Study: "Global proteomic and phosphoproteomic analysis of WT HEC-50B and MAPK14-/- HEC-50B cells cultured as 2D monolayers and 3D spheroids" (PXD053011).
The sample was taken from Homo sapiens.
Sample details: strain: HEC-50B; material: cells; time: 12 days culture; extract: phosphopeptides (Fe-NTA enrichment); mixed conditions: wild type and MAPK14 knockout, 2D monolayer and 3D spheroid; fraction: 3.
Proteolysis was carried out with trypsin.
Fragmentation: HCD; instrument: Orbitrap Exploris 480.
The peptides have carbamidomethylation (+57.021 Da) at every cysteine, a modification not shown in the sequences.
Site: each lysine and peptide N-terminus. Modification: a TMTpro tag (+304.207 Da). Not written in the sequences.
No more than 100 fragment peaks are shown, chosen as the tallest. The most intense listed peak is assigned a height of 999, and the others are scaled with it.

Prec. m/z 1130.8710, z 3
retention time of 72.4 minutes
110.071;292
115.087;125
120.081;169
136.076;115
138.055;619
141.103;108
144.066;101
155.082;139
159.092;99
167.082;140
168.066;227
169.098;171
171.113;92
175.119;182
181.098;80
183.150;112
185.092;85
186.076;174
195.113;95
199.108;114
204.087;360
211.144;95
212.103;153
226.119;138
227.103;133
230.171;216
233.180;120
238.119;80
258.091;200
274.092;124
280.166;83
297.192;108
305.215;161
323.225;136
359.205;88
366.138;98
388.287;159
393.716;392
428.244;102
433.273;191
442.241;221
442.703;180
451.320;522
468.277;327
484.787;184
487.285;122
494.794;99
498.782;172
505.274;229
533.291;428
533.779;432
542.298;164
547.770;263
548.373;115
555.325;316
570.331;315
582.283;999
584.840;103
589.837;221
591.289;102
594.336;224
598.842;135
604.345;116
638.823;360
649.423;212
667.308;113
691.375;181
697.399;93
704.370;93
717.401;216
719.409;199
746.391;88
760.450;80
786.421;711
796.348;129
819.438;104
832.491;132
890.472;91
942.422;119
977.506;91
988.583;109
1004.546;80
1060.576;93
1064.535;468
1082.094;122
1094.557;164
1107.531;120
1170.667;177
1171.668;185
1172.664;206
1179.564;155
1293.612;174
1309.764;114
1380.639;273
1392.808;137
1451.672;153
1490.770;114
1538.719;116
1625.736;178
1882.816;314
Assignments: y1 +R = 175.119 | y5 = 505.274 | y6 +V = 604.345 | y7 +S = 691.375 | y8 +Q = 819.438 | y9 +A = 890.472 | y10 +S = 977.506 | y11 +S = 1064.535 | y12 +D = 1179.564 | y13 +N = 1293.612 | y14 +S = 1380.639 | y15 +A = 1451.672 | y16 +S = 1538.719 | y17 +S = 1625.736 | y19 +PC = 1882.816 | b1 +Q = 433.273 | b2 +H = 570.331 | b3 +F = 717.401 | b3++ = 359.205 | b4++ +S[Phospho] = 442.703 | b6++ +PL = 547.770 | b7++ +S = 591.289 | b9++ +LL = 704.370 | b4-H3PO4 = 786.421 | b4-H3PO4++ = 393.716 | b5-H3PO4++ = 442.241 | b6-H3PO4++ = 498.782 | b7-H3PO4++ = 542.298 | b7-H2O++ = 582.283 | b8-H3PO4++ = 598.842 | b8-H2O++ = 638.823 | b9-H3PO4 = 1309.764 | b10-H2O = 1490.770 | b10-NH3++ = 746.391 | int TP-CO = 171.113 | int TP-H2O = 181.098 | int PL-CO = 183.150 | int TP = 199.108 | int PL = 211.144 | int PC = 258.091 | imm. H = 110.071 | imm. F = 120.081 | intact tag = 305.215
ID: QHFS[Phospho]PLSLLTPCSSASNDSSAQSVSSGVR (99%)
Modified residues: phosphorylation on S4
Formula: C132[13C]7H226N39[15N]2O53PS
Theoretical neutral mass: 3389.5884 Da
Precursor error: +0.8 ppm
Explained intensity: 48%
Bond coverage: 22 of 28
From protein: Ankyrin repeat domain-containing protein 17 (ANKRD17, O75179)
Observed mass: 3389.591 Da
Residues the ladder does not order: P5-L6, P11-C12, S25-V28